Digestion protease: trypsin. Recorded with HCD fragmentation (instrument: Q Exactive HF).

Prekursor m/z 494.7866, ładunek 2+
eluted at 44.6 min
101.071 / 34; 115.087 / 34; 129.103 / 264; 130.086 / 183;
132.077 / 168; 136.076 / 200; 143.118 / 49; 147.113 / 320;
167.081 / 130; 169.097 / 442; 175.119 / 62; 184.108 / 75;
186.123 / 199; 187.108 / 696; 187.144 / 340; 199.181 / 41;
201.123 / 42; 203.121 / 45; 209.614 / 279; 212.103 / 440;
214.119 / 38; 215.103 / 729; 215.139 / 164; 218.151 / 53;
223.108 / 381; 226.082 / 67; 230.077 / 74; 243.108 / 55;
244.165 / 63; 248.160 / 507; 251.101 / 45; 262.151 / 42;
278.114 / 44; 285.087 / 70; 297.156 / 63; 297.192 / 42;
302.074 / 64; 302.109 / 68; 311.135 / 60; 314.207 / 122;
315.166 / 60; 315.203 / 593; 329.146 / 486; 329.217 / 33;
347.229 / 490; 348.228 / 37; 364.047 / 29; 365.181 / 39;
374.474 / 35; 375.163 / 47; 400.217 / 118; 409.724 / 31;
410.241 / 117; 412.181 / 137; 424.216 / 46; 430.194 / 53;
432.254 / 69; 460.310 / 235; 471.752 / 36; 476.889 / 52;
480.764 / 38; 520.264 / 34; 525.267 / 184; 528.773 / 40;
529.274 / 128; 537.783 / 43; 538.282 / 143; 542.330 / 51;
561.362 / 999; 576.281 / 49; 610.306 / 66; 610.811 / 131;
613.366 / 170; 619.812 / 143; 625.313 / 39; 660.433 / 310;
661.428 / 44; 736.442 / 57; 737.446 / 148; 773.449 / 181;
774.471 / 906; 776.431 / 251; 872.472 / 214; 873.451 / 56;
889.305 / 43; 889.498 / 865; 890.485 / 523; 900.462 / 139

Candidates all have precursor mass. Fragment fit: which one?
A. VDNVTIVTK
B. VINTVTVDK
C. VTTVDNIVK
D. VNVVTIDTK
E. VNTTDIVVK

Option: A; peptide: VDNVTIVTK. For the b and y ions, the match counts are 10 for A, 2 for B, 3 for C, 4 for D and 4 for E.

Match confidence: 99%
Ion assignments: 561.362 = y5; 774.471 = y7; 889.498 = y8; 215.103 = b2; 187.108 = a2; 248.160 = y2; 347.229 = y3; 329.146 = b3; 187.144 = internal TI-CO; 147.113 = y1; 660.433 = y6; 129.103 = y1-H2O; 460.310 = y4; 872.472 = y8-NH3; 186.123 = internal NV-CO; 130.086 = y1-NH3; 215.139 = internal TI; 314.207 = internal VTI; 230.077 = internal DN; 297.156 = internal NVT-H2O; 311.135 = b3-H2O; 315.166 = internal NVT; 430.194 = internal DNVT; 201.123 = internal VT; 625.313 = b6-NH3; 214.119 = internal NV; 329.217 = y3-H2O